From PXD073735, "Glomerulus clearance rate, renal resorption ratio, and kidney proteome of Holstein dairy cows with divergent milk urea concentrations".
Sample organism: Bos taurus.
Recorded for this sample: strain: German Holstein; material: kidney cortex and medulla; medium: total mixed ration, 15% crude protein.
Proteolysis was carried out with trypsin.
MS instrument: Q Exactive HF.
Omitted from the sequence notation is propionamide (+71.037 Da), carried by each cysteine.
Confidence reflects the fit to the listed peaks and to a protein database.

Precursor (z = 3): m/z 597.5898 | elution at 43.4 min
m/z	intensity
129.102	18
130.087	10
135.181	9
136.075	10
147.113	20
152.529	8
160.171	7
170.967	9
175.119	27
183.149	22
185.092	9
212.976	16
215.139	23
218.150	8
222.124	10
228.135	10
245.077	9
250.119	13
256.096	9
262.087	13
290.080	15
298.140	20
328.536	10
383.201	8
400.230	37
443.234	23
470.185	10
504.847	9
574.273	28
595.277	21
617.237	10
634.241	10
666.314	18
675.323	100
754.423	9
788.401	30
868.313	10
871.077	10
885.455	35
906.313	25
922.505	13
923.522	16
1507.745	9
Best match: DCLDGSDEPITCPQR (confidence 0.90)
Mods: only the fixed ones | Formula: C71H115N21O29S2 | Theoretical neutral mass: 1789.7611 Da | Precursor mass error: -7.5 ppm | Backbone bonds with an ion: 7 of 14 | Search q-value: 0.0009 | Source protein: Low-density lipoprotein receptor-related protein 2 (LRP2, F1N6H1) | Position in protein: 3534-3548 | Protein's organism: Bos taurus | Measured neutral mass: 1789.748 Da
Peak assignments: 175.119 y(1), 215.139 internal IT, 245.077 internal DE, 262.087 a(2), 290.080 b(2), 383.201 y(3)-NH3, 400.230 y(3), 443.234 y(7)++, 574.273 y(4), 675.323 y(5), 788.401 y(6), 885.455 y(7), 906.313 b(8)